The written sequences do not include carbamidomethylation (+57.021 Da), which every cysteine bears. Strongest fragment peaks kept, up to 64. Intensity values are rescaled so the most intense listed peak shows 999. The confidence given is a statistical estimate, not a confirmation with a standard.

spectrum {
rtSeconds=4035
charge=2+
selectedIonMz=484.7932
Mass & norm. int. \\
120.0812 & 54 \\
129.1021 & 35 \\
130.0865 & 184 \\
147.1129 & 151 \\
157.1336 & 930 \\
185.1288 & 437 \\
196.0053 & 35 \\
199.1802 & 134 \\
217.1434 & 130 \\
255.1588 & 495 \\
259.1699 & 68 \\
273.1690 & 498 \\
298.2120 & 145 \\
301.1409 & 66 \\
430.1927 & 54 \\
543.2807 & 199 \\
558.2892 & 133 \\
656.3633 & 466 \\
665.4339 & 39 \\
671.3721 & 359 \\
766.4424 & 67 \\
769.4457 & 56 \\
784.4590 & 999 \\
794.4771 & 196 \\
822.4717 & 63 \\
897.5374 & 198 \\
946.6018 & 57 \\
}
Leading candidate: ALLIFLEK and a sodium ion in place of a proton (+21.982 Da), position not fixed by the fragments
Confidence: fairly confident
Also possible: none found
From protein: Chaperone Ric-8A (RIC8A, Q9NPQ8)
Protein's organism: Homo sapiens
Measured neutral mass: 967.572 Da
Ion assignments: {"y1": 147.1129, "y4": 558.2892, "y5": 671.3721, "y6": 784.4590, "y7": 897.5374, "b2": 185.1288, "b3": 298.2120, "b7": 822.4717, "y1-H2O": 129.1021, "y1-NH3": 130.0865, "y6-H2O": 766.4424, "a2": 157.1336, "a7": 794.4771, "immonium F": 120.0812}

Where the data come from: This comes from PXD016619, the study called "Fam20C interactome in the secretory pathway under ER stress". Organism of origin: Homo sapiens. Proteolysis was carried out with trypsin. The instrument was Q Exactive, and the fragmentation method was HCD.